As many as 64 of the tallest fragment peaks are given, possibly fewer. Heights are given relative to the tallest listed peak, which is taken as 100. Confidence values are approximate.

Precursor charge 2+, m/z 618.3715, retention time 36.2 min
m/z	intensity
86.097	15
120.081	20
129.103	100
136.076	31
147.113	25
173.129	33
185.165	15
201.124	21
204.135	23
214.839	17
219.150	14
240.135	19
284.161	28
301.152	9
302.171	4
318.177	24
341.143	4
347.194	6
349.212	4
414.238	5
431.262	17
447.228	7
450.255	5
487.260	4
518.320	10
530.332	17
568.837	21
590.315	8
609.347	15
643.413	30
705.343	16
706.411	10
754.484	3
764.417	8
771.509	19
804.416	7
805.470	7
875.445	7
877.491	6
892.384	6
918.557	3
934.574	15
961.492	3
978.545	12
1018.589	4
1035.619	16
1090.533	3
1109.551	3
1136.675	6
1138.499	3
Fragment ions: y1 at 147.113, y2 at 204.135, y3 at 318.177, y4 at 431.262, y5 at 530.332, y6 at 643.413, y7 at 771.509, y8 at 934.574, y9 at 1035.619, y9++ at 518.320, y10 at 1136.675, y10++ at 568.837, b2 at 201.124, b3 at 302.171, b6 at 706.411, b8 at 918.557, y1-H2O at 129.103, y3-NH3 at 301.152, y4-NH3 at 414.238, y7-NH3 at 754.484, y9-NH3 at 1018.589, b3-H2O at 284.161, b4-H2O at 447.228, a2 at 173.129, L/I immonium at 86.097, Y immonium at 136.076
Putative IDs:
#1 VTTYKLVINGK, probability 0.99
Elemental formula: C57H98N14O16 | Theoretical neutral mass: 1234.7285 Da | Bonds covered: 10 of 10 | Taxon: Streptococcus sp. | Observed mass: 1234.728 Da | Order not fixed by the main ion series: none

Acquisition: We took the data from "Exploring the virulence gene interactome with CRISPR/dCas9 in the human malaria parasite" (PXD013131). Material from Plasmodium falciparum 3D7 was analysed. Sample details: strain: 3D7. enzyme=trypsin. Mass spectrometer Q Exactive HF-X, fragmentation HCD.